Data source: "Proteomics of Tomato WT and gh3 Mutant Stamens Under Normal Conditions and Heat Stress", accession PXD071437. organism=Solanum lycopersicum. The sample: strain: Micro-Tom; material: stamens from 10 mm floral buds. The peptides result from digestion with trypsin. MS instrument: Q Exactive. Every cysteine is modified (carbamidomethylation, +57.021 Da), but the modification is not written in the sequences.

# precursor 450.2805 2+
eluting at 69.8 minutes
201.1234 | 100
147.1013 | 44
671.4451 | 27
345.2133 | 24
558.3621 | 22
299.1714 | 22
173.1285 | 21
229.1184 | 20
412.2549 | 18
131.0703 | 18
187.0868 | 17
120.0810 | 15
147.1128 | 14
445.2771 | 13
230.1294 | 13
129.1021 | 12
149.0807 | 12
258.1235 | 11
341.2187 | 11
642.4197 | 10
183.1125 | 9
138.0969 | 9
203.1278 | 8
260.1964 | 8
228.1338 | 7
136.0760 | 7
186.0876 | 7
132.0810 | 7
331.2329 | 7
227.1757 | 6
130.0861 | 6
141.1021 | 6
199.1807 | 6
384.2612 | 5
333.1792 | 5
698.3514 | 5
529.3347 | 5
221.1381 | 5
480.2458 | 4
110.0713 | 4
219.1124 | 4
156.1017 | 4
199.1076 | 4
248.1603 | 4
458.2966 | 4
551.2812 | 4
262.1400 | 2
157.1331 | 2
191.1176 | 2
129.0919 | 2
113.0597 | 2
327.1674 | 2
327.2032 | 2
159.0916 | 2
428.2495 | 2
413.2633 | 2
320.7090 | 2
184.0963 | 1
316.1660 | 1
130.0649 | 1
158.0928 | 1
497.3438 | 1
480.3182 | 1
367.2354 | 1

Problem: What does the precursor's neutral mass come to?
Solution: 898.546 Da. Working: subtract the proton mass 1.00728 from the m/z, then multiply by 2.

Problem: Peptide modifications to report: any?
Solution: No, none.

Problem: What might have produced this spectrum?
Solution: DLLINAIK
Confidence: 0.99

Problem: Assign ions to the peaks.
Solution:
y1-H2O	129.10
y1-NH3	130.09
y1	147.11
a2	201.12
b2	229.12
y2	260.20
internal-INA	299.17
y3	331.23
internal-LIN	341.22
internal-LINA	412.25
y4-NH3	428.25
y4	445.28
y5	558.36
y6	671.45
Looks chimeric with: AWLALPTK (2+, m/z 450.27): y2 248.16, b2 258.12, y3 345.21, y4 458.30, y5 529.33, y6 642.42